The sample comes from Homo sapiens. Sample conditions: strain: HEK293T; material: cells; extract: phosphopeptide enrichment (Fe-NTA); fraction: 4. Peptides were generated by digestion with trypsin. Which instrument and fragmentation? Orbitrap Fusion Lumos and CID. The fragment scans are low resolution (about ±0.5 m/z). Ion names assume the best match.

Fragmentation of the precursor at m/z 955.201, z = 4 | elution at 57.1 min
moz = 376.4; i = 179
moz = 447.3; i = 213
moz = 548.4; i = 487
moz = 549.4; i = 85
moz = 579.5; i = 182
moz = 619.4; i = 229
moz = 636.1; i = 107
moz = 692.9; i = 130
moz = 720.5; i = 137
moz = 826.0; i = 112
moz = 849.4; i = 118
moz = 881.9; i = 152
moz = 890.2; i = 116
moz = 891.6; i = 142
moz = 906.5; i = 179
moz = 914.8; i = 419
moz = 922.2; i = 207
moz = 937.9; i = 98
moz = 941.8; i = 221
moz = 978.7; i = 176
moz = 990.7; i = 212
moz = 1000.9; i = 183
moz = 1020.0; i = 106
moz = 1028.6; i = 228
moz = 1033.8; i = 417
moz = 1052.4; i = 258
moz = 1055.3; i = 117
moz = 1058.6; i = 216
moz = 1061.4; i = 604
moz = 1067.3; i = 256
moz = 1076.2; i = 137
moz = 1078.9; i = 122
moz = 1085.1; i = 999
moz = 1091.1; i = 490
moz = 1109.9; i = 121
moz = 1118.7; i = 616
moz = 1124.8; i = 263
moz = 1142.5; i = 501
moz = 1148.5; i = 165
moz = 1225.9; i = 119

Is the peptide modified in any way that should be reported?
The answer is yes: a TMT 6/10/11-plex tag on the N-terminus, carbamidomethylation on C4, phosphorylation on S11, a TMT 6/10/11-plex tag on K18 and a TMT 6/10/11-plex tag on K27.

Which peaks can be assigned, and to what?
  376.4 y1
  447.3 y2
  548.4 y3
  549.4 y3 isotope
  579.5 b8++
  619.4 y4
  636.1 b9++
  692.9 b10++
  720.5 y5
  826.0 y11++
  849.4 y6
  891.6 b13++
  914.8 b19+++ or b20-H3PO4+++
  990.7 b21+++
  1020.0 b15++
  1028.6 b7
  1033.8 b22+++
  1091.1 b24+++
  1148.5 b26+++
  1225.9 y18-H3PO4++

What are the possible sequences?
- (+229.16)-TLHC(+57.02)EGTEINS(+79.97)DDEQESK(+229.16)EVEETATAK(+229.16) - 0.90
- (+229.16)-TLHC(+57.02)EGTEINSDDEQES(+79.97)K(+229.16)EVEETATAK(+229.16) - 0.05
These differ only in where the modification sits.